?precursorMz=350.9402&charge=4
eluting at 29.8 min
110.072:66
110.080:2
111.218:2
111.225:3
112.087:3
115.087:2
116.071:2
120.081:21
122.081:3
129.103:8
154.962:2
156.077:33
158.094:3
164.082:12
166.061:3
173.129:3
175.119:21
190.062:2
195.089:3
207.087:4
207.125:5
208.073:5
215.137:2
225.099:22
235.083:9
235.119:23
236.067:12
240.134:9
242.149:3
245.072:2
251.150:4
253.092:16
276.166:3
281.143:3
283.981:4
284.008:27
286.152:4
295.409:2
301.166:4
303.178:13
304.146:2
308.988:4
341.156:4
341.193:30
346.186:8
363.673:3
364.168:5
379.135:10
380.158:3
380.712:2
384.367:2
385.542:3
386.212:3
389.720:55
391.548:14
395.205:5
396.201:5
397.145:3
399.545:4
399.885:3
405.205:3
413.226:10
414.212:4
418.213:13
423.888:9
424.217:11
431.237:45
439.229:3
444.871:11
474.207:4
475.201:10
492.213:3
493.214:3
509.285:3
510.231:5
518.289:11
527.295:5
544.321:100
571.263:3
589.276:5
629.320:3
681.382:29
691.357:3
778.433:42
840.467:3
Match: IN[Deamidated]HGSLPHLQQR (almost certain, 99%)
Molecular formula: C60H97N21O18
Monoisotopic mass: 1399.7320 Da
Precursor error: -0.3 ppm
Share of listed intensity explained: 62%
Source protein: V-set and immunoglobulin domain-containing protein 8 (VSIG8, P0DPA2)
Measured neutral mass: 1399.732 Da
Residues whose order the peaks leave open: I1-N2, G4-S5
Peak identities:
544.321  y4+
110.072  imm. H
389.720  y6++
431.237  y3+
778.433  y6+
341.193  y5++
681.382  y5+
235.119  int(PH)
225.099  int(N[Deamidated]H-CO)
175.119  y1+
253.092  int(N[Deamidated]H)
391.548  y10+++
303.178  y2+
518.289  y9++
413.226  y3-H2O+
207.125  int(PH-CO)
395.205  int(HGSL)
527.295  y4-NH3+
510.231  b5+
286.152  y2-NH3+
414.212  y3-NH3+
251.150  int(HL)
195.089  int(HG)
509.285  y9-H2O++
112.087  imm. R-NH3
397.145  int(N[Deamidated]HGS)
158.094  y1-NH3+
242.149  int(LQ)

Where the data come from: Material from Homo sapiens was analysed. The peptides come from proteins digested with trypsin. The method of fragmentation was HCD.